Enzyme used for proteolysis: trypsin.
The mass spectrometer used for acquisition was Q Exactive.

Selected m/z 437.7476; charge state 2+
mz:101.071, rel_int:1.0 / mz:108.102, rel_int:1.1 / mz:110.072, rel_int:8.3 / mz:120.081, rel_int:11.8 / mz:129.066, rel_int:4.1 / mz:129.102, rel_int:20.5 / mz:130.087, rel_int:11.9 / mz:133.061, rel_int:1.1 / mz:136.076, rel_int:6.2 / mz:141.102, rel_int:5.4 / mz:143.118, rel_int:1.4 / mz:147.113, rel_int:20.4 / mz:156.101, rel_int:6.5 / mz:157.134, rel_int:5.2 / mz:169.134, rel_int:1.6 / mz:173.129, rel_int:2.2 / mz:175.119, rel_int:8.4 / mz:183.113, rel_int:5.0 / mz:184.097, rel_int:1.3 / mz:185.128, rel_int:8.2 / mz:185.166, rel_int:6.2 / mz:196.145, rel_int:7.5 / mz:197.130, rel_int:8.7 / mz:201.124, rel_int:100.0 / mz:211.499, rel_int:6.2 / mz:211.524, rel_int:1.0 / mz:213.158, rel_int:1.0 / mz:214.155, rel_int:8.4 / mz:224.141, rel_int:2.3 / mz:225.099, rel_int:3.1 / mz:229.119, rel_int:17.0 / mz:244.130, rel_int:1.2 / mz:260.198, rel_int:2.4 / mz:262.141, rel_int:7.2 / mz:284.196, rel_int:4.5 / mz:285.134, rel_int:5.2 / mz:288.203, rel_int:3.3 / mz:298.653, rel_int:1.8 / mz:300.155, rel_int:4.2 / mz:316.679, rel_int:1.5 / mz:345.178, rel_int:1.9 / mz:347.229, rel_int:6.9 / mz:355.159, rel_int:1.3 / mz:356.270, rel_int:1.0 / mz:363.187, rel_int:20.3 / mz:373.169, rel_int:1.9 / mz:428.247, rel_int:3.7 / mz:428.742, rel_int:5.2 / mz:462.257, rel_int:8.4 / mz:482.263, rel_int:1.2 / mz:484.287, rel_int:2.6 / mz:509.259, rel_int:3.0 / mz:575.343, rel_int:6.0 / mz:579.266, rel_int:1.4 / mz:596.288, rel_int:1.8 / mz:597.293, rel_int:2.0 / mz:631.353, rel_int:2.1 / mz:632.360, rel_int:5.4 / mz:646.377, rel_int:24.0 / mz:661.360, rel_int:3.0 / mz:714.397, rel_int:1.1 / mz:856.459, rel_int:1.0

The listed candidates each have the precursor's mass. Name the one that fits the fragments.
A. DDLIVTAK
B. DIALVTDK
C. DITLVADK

(B)

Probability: 99%
Fragment ions: y1-H2O (129.102); y1-NH3 (130.087); y1 (147.113); int IA-CO (157.134); int IA (185.128); int LV-CO (185.166); a2 (201.124); int LV (213.158); b2 (229.119); y2-H2O (244.130); y2 (262.141); int ALV (284.196); b3 (300.155); y3-H2O (345.178); y3 (363.187); prec-H2O 2+ (428.742); y4 (462.257); y5 (575.343); y6 (646.377)